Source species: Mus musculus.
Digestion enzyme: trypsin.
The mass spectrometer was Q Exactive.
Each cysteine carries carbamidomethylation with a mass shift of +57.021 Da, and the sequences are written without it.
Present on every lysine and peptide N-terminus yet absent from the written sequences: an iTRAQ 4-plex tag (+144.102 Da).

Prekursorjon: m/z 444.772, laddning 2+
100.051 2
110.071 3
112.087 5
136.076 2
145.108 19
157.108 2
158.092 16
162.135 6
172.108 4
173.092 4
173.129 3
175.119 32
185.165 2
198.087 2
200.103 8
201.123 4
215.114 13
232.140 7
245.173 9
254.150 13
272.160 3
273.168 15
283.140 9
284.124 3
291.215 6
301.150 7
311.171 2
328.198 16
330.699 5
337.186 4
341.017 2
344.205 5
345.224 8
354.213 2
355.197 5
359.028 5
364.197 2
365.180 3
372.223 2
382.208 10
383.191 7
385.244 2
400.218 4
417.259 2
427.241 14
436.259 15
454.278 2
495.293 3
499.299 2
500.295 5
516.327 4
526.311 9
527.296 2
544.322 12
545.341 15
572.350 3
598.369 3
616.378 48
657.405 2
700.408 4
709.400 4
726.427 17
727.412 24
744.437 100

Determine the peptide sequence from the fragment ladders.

The 2+ precursor at m/z 444.772 corresponds to a neutral mass of 887.529 Da.

The y ladder begins at 19.018 (water plus a proton) and is read from the C-terminus:
y1 175.119: +156.101 = R
y2 232.140: +57.021 = G
y3 345.224: +113.084 = L/I
y5 545.341: +200.117 = possibly L/I + S, or T + V (order not shown)
y6 616.378: +71.037 = A
From the end of the y ladder to the whole peptide (MH+): 272.16 = Q with the terminal +144.10

b-ion series, N-terminus onward, starting at 1.007 (a proton):
b1 273.168: +272.161 = Q with the terminal +144.10
b2 344.205: +71.037 = A
b4 544.322: +200.117 = possibly L/I + S, or T + V (order not shown)
b5 657.405: +113.083 = L/I
From the end of the b ladder to the whole peptide (MH+, less water): 213.12 = possibly G + R, or N + V (order not shown)

What the steps support is QA[200.117]LGR; they leave the rest open. L stands for leucine or isoleucine, which have the same mass.

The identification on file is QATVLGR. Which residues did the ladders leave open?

TV accounts for the 200.117 gap (calc. 200.116).
Peptide mass: 887.531 Da (calculated).

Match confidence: 98%
Fragment annotation:
616.378  y(6)
175.119  y(1)
145.108  cleaved tag
328.198  y(3)-17
158.092  y(1)-17
273.168  b(1)
436.259  precursor-17(2+)
545.341  y(5)
427.241  b(3)-18
254.150  int(ATV-18)
215.114  y(2)-17
544.322  b(4)
526.311  b(4)-18
245.173  a(1)
345.224  y(3)
232.140  y(2)
112.087  immonium R-17
344.205  b(2)
201.123  int(TV)
516.327  a(4)
173.092  int(AT)
173.129  int(TV-28)
598.369  y(6)-18
272.160  int(ATV)
657.405  b(5)
157.108  y(1)-18
385.244  int(ATVL)
527.296  b(4)-17
417.259  a(3)